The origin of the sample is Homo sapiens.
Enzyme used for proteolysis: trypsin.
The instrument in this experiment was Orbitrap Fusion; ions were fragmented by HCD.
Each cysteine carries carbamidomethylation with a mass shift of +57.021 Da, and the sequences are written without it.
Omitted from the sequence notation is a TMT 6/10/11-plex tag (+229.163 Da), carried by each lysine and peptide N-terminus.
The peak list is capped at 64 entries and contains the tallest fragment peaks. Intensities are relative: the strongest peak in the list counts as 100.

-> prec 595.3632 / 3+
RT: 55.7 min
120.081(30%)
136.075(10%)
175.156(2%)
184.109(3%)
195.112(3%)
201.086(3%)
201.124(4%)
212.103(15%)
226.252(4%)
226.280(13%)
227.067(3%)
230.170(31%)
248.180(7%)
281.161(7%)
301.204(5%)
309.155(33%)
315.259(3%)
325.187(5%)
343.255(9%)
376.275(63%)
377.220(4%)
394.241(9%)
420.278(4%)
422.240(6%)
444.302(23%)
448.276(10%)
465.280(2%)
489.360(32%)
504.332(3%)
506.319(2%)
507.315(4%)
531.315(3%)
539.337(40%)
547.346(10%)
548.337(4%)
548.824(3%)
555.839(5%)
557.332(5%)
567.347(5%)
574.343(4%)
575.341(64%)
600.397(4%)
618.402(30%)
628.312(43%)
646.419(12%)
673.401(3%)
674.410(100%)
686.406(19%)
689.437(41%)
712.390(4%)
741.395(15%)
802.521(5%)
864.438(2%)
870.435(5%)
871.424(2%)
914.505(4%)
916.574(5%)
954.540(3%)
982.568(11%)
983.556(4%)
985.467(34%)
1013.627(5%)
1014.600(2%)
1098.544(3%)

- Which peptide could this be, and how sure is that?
  LTMVPPNIAELK (firm)

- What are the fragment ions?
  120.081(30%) none
136.075(10%) none
175.156(2%) none
184.109(3%) internal-PN-28
195.112(3%) internal-PP
201.086(3%) internal-AE
201.124(4%) none
212.103(15%) internal-PN
226.252(4%) none
226.280(13%) none
227.067(3%) none
230.170(31%) intact tag
248.180(7%) none
281.161(7%) none
301.204(5%) none
309.155(33%) internal-PPN
315.259(3%) a1
325.187(5%) internal-PNI
343.255(9%) b1
376.275(63%) y1
377.220(4%) none
394.241(9%) none
420.278(4%) none
422.240(6%) internal-PPNI
444.302(23%) b2
448.276(10%) none
465.280(2%) none
489.360(32%) y2
504.332(3%) none
506.319(2%) none
507.315(4%) y7^2+
531.315(3%) none
539.337(40%) none
547.346(10%) a3
548.337(4%) none
548.824(3%) none
555.839(5%) y8^2+
557.332(5%) b3-18
567.347(5%) none
574.343(4%) none
575.341(64%) b3
600.397(4%) y3-18
618.402(30%) y3
628.312(43%) none
646.419(12%) a4
673.401(3%) none
674.410(100%) b4
686.406(19%) none
689.437(41%) y4
712.390(4%) none
741.395(15%) none
802.521(5%) y5
864.438(2%) none
870.435(5%) none
871.424(2%) none
914.505(4%) none
916.574(5%) y6
954.540(3%) none
982.568(11%) b7
983.556(4%) none
985.467(34%) none
1013.627(5%) y7
1014.600(2%) none
1098.544(3%) none

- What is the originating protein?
  Ras suppressor protein 1 (RSU1, Q15404), residues 52 to 63.

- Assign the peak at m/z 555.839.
  What appears at m/z 555.839 is y8^2+, namely the last 8 residues (PPNIAELK), charge 2+.